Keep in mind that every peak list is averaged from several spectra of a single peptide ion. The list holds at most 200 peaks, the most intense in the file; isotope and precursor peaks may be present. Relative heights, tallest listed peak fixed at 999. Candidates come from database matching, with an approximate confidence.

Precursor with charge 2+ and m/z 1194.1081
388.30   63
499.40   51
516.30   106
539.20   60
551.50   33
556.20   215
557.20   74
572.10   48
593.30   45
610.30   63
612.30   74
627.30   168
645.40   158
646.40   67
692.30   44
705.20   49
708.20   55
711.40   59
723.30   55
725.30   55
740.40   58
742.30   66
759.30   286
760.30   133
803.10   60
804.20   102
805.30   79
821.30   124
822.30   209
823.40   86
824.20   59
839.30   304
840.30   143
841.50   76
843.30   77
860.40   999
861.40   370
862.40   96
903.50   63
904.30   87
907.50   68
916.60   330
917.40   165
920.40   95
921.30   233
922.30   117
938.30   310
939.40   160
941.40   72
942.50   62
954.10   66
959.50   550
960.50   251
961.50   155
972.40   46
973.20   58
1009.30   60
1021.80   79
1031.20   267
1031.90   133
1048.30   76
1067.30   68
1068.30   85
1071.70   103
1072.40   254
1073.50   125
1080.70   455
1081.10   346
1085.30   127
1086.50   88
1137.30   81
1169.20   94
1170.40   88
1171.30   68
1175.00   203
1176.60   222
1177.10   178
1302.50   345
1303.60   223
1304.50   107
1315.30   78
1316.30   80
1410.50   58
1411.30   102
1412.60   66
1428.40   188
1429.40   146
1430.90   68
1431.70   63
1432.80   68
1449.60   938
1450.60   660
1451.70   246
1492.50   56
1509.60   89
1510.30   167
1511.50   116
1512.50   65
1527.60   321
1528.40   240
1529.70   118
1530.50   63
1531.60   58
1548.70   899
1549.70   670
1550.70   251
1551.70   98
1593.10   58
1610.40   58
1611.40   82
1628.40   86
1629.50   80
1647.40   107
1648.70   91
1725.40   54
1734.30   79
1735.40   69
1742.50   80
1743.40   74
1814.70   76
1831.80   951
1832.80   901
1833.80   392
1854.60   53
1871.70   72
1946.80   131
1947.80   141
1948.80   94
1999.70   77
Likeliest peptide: NIVNDPSVVFDDIVTNEQIQK, probability 99%
Mods: none
Chemical formula: C104H167N27O37
Share of listed intensity explained: 63%
Backbone bonds with an ion: 12 of 20
Taxon: Escherichia coli
Explained peaks: 860.40 is y7, 1831.80 is y16, 1449.60 is y12, 1832.80 is y16 M+1, 1548.70 is y13, 1549.70 is y13 M+1, 1450.60 is y12 M+1, 959.50 is y8, 1080.70 is y19^2, 861.40 is y7 M+1, 1302.50 is y11, 916.60 is y16^2, 1527.60 is b14, 938.30 is b9, 839.30 is b8, 759.30 is y6, 1072.40 is y9, 960.50 is y8 M+1, 1528.40 is b14 M+1, 921.30 is b9-17, 1303.60 is y11 M+1, 556.20 is b5, 822.30 is b8-17, 627.30 is y5-18, 939.40 is b9 M+1, 840.30 is b8 M+1, 1947.80 is y17 M+1, 760.30 is y6 M+1, 1946.80 is y17, 1085.30 is b10, 1073.50 is y9 M+1, 821.30 is b8-18, 922.30 is b9-17 M+1, 516.30 is y4, 920.40 is b9-18, 1509.60 is b14-18, 1086.50 is b10 M+1, 823.40 is b8-17 M+1, 843.30 is y7-17, 1999.70 is b18, 557.20 is b5 M+1, 1871.70 is b17, 941.40 is y8-18, 742.30 is y6-17, 539.20 is b5-17, 1410.50 is b13-18, 723.30 is b7-17, 725.30 is y12^2

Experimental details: Sampled organism(s): Escherichia coli. Fragmentation technique: CID. Fragment m/z values are accurate only to about 0.5.